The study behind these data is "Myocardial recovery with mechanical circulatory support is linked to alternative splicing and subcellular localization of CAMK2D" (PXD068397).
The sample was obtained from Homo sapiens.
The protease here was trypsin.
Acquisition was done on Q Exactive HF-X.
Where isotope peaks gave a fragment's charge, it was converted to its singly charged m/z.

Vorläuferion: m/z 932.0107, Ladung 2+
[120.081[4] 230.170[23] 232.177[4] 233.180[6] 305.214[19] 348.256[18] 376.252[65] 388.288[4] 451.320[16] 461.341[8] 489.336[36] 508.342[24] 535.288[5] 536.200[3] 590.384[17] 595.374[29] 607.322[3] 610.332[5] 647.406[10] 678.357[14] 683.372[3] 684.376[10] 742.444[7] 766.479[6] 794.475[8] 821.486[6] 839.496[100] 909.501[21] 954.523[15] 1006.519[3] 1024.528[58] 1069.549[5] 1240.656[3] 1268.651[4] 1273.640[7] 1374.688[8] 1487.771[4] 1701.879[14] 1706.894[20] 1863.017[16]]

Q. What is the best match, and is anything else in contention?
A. (+304.21)-AITGFDDPFSGK(+304.21) [firm]

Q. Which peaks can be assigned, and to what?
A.
* 120.081 = Imm-F
* 305.214 = whole tag
* 348.256 = a1
* 376.252 = b1
* 451.320 = y1
* 461.341 = a2
* 489.336 = b2
* 508.342 = y2
* 590.384 = b3
* 595.374 = y3
* 647.406 = b4
* 742.444 = y4
* 766.479 = a5
* 794.475 = b5
* 821.486 = y5-18
* 839.496 = y5
* 909.501 = b6
* 954.523 = y6
* 1006.519 = b7-18
* 1024.528 = b7
* 1069.549 = y7
* 1240.656 = a9
* 1268.651 = b9
* 1273.640 = y9
* 1374.688 = y10
* 1487.771 = y11
* 1863.017 = parent

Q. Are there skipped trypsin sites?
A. None.

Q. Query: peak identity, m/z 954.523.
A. m/z: 954.523 | Ion: y6 | Description: the last 6 residues (DPFSGK), charge 1+

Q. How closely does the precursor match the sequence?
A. The error is -0.1 ppm relative to the theoretical m/z of 932.0108.

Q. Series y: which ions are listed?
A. y1, y2, y3, y4, y5, y6, y7, y9, y10 and y11.